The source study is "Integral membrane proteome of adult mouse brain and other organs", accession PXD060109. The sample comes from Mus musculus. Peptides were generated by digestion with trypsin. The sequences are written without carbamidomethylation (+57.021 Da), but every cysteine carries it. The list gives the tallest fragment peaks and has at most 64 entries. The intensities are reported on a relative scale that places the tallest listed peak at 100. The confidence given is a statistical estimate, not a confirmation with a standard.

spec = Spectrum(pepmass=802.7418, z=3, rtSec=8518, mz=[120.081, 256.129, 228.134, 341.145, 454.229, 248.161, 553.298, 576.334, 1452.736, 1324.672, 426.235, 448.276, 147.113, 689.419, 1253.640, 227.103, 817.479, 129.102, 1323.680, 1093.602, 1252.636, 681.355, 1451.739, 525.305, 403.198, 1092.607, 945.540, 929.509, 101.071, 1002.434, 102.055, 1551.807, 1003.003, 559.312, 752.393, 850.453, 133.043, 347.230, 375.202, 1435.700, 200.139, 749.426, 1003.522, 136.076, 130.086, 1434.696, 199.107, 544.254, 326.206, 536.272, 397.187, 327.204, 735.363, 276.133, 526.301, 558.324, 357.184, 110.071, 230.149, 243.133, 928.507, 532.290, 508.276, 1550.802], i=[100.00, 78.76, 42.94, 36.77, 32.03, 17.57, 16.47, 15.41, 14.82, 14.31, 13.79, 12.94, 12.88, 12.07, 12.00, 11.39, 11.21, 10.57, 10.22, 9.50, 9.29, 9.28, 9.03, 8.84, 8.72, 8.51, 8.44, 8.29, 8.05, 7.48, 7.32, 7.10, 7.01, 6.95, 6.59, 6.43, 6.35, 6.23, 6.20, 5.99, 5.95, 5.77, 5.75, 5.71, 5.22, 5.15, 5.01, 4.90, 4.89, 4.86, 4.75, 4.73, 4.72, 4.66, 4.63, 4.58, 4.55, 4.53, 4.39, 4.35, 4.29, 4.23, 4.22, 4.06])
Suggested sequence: (+27.99)-NLFPENLVQACFQQIQTVTK (prob. 85%)
Modified residues: formylation on the N-terminus
Chemical formula: C107H168N28O33S
Mass error: -0.6 ppm
Intensity explained: 82%
Bonds covered: 15 of 19
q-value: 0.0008
From protein: Excitatory amino acid transporter 2 (Slc1a2, P43006)
Location: 174-193
Species: Mus musculus
Marked peaks:
- 101.071: imm(Q)
- 102.055: imm(E)
- 120.081: imm(F)
- 129.102: y1-H2O
- 130.086: y1-NH3
- 133.043: imm(C(cam))
- 147.113: y1
- 199.107: internal-PE-CO
- 227.103: internal-PE
- 228.134: a2
- 230.149: y2-H2O
- 248.161: y2
- 256.129: b2
- 276.133: internal-FQ
- 327.204: internal-NLV
- 341.145: internal-PEN
- 347.230: y3
- 375.202: a3
- 403.198: b3
- 448.276: y4
- 454.229: internal-PENL
- 553.298: internal-PENLV
- 558.324: y5-H2O
- 559.312: y5-NH3
- 576.334: y5
- 681.355: internal-PENLVQ
- 689.419: y6
- 817.479: y7
- 928.507: y8-NH3
- 945.540: y8
- 1092.607: y9
- 1093.602: y9 isotope
- 1252.636: y10
- 1253.640: y10 isotope
- 1323.680: y11
- 1324.672: y11 isotope
- 1434.696: y12-NH3
- 1435.700: y12-NH3 isotope
- 1451.739: y12
- 1452.736: y12 isotope
- 1550.802: y13
- 1551.807: y13 isotope